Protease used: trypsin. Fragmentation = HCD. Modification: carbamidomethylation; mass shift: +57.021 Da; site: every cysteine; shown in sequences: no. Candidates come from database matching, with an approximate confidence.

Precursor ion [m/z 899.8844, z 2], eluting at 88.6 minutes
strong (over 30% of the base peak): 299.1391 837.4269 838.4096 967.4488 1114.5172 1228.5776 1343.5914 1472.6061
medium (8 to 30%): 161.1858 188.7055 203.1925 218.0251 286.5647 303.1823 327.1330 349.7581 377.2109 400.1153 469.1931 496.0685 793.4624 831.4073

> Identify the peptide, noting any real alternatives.
1. YYEDNFEMTTQTTR (0.99)

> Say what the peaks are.
a2 299.1391
b2 327.1330
y3 377.2109
y7 838.4096
y8 967.4488
y9 1114.5172
y10 1228.5776
y11 1343.5914
y12 1472.6061